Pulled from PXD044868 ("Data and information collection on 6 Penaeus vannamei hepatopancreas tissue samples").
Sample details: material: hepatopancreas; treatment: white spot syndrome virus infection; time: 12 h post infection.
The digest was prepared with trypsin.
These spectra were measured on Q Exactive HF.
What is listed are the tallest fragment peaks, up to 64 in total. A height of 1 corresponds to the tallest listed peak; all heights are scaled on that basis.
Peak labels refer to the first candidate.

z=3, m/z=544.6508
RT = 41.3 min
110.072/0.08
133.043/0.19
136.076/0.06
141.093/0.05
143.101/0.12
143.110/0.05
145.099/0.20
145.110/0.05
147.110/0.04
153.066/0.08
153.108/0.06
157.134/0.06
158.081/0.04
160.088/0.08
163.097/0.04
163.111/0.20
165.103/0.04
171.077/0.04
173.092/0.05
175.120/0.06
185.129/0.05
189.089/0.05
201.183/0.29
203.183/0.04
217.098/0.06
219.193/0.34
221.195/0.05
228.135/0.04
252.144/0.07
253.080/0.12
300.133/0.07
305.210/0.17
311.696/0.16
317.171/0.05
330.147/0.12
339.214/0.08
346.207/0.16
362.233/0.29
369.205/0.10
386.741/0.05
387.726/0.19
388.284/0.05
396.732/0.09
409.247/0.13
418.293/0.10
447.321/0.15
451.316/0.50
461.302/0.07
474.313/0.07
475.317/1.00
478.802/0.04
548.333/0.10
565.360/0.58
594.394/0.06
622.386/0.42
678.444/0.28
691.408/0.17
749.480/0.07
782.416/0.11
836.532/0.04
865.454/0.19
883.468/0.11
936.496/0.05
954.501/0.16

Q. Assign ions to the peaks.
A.
451.316,y1
565.360,y2
678.444,y3
749.480,y4
362.233,b1
475.317,b2
622.386,b3
782.416,b4
883.468,b5
954.501,b6
548.333,y2-17
865.454,b5-18
936.496,b6-18
447.321,a2
594.394,a3
157.134,int(AL-28)
173.092,int(TA)
185.129,int(AL)
228.135,int(LN)
133.043,imm C(cam)
305.210,whole tag

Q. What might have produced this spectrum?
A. (itraq8)-GIFC(cam)TALNK(itraq8)
Certainty: 0.99

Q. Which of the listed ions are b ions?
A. b1, b2, b3, b4, b5 and b6.

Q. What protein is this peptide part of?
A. Signal peptidase complex subunit 2 (C7M84_006251, A0A3R7PKZ7), residues 106 to 114 (shared; other genes: 1).

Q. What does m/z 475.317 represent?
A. Peak m/z 475.317 -> b2: the first 2 residues (GI), charge 1+.